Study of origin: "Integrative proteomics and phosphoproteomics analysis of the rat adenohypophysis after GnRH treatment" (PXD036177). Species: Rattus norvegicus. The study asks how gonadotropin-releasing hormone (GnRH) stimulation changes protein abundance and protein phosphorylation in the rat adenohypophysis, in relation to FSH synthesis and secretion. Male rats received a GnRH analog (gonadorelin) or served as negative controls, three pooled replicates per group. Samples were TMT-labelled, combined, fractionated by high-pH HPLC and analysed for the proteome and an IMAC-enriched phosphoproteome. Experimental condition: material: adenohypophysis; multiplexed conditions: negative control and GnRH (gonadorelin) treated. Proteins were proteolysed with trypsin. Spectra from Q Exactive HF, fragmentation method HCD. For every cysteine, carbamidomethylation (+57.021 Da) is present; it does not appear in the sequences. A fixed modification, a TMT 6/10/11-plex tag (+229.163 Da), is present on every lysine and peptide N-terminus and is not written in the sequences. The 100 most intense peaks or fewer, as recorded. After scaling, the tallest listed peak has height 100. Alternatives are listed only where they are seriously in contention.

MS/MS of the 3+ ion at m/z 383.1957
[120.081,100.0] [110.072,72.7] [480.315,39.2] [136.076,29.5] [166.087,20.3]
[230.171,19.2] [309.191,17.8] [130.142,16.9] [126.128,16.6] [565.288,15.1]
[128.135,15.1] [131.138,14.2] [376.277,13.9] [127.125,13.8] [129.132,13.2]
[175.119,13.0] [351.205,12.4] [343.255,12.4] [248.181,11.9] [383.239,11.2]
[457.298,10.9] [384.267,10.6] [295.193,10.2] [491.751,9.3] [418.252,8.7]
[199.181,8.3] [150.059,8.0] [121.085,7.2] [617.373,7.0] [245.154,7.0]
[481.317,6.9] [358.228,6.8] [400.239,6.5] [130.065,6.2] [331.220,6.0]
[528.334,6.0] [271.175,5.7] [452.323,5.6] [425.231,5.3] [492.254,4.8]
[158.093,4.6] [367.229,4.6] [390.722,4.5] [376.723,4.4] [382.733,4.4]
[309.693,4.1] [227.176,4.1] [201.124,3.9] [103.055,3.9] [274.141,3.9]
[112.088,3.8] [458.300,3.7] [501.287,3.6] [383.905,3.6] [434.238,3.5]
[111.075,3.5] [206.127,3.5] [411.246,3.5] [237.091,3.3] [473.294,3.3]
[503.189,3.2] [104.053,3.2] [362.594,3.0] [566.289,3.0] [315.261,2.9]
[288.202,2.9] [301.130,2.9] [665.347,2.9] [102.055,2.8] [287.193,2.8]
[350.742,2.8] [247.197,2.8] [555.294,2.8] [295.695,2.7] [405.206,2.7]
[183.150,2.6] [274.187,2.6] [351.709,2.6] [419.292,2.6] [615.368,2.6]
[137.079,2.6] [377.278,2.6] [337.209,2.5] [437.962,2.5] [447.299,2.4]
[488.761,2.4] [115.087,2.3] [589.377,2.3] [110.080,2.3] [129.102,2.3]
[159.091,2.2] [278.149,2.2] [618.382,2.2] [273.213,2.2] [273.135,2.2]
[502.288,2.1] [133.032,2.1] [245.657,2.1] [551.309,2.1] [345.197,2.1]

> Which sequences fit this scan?
LHHYSDF (prob. 95%)

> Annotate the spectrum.
110.072	imm H
111.075	imm H isotope
120.081	imm F
121.085	imm F isotope
126.128	reporter
127.125	reporter
128.135	reporter
129.132	reporter
130.142	reporter
131.138	reporter
136.076	imm Y
137.079	imm Y isotope
166.087	y1
230.171	cleaved tag
273.135	internal HY-CO
301.130	internal HY
309.191	b3²⁺
309.693	b3²⁺ isotope
315.261	a1
343.255	b1
390.722	b4²⁺
425.231	b5-H2O²⁺
434.238	b5²⁺
452.323	a2
480.315	b2
481.317	b2 isotope
491.751	b6²⁺
492.254	b6²⁺ isotope
503.189	internal HYSD
589.377	a3
617.373	b3
618.382	b3 isotope

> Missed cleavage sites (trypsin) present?
Missed cleavages: none.

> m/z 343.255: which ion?
The m/z 343.255 peak is b1, meaning the first residue (L), charge 1+.